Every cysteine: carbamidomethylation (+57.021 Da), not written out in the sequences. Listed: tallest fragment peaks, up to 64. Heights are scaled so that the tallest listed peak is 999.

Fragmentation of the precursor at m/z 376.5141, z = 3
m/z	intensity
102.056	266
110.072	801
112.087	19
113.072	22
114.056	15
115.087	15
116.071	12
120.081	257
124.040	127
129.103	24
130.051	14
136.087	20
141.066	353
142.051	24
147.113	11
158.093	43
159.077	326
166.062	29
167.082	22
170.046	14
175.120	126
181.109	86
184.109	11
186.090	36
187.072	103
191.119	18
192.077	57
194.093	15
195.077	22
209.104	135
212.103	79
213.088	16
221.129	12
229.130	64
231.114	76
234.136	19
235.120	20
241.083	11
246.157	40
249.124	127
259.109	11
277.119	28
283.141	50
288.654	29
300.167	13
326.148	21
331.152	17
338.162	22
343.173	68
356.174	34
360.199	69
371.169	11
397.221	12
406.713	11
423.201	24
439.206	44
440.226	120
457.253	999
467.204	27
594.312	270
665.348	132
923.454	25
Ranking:
1) GEEFAHPNAR 0.99
Modifications: none; Precursor error: +4.3 ppm; Precursor neutral mass: 1126.520 Da; Order not fixed by the main ion series: G1-E2
Assignments: {"immonium E": 102.056, "immonium H": 110.072, "immonium R-NH3": 112.087, "immonium F": 120.081, "y1-NH3": 158.093, "a2": 159.077, "y1": 175.120, "internal-AH-CO": 181.109, "internal-PN-CO": 184.109, "internal-NA": 186.090, "b2": 187.072, "internal-AH": 209.104, "internal-PN": 212.103, "y4++": 229.130, "internal-HP": 235.120, "y2": 246.157, "internal-EF-CO": 249.124, "internal-EF-H2O": 259.109, "internal-EF": 277.119, "internal-PNA": 283.141, "y3-NH3": 343.173, "internal-FAH": 356.174, "y3": 360.199, "y7++": 406.713, "y4-NH3": 440.226, "y4": 457.253, "y5": 594.312, "y6": 665.348, "y8-H2O": 923.454}

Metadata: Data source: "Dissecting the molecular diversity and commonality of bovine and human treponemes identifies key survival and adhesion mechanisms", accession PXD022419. Sample conditions: material: cell pellet. Digestion: trypsin. The instrument was Q Exactive.